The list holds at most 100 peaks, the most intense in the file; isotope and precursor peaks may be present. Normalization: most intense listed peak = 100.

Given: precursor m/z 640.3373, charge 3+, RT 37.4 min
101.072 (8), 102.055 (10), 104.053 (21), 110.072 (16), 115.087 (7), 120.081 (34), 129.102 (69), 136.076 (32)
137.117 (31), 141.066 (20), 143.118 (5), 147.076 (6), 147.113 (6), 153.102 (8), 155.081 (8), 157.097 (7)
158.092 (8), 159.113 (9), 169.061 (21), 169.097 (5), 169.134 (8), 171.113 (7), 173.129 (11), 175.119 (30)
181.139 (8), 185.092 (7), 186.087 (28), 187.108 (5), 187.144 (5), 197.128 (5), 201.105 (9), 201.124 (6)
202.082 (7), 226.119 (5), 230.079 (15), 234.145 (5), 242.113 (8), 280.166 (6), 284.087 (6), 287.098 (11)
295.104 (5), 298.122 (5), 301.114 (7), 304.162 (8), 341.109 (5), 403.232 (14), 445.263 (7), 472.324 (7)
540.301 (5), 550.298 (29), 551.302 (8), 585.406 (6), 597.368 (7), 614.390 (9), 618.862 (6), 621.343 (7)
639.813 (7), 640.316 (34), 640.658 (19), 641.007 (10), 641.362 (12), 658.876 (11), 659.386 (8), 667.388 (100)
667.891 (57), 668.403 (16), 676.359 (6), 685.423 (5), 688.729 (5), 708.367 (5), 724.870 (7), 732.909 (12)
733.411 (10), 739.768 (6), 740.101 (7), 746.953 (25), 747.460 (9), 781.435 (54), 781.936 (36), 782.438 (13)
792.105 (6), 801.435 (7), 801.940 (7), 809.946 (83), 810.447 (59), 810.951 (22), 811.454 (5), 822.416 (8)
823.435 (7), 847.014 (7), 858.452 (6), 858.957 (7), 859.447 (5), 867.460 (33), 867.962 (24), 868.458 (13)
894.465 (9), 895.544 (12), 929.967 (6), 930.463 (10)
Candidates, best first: {"ANDGPMPQTREHLLLAR": "high, 99%"}
Mods: none | Molecular formula: C81H135N27O25S | Error: +3.0 ppm | Matched intensity: 51% | Bonds covered: 9 of 16 | Source protein: Elongation factor Tu, mitochondrial (TUFM, P49411) | Residues: 156-172 | Organism: Homo sapiens | Neutral mass: 1917.990 Da
Marked peaks: y11^2+ 667.39, y14^2+ 809.95, y14^2+ 13C 810.45, y11^2+ 13C 667.89, y13^2+ 781.44, y13^2+ 13C 781.94, y15^2+ 867.46, y1 175.12, b2 186.09, y15^2+ 13C 867.96, y14^2+ 13C2 810.95, b2-NH3 169.06, immonium M 104.05, immonium H 110.07, y15^2+ 13C2 868.46, y13^2+ 13C2 782.44, y12^2+ 732.91, internal-NDG 287.10, y11-NH3^2+ 658.88, y12^2+ 13C 733.41, immonium E 102.06, a2 158.09, immonium Q 101.07, y14-NH3^2+ 13C 801.94, y15-H2O^2+ 13C 858.96, y14-NH3^2+ 801.44, b3 301.11, y4 472.32, b3-NH3 284.09, y15-H2O^2+ 858.45, y5 585.41, y10^2+ 618.86, b4-NH3 341.11, y14^3+ 540.30, y14^2+ 13C3 811.45

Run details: This one is from Homo sapiens. Sample details: strain: MCF-7; material: cell lysate; method: SILAC, Q Exactive; silac pair: MCF-7 vs MCF-7 control. Fragmentation technique: HCD.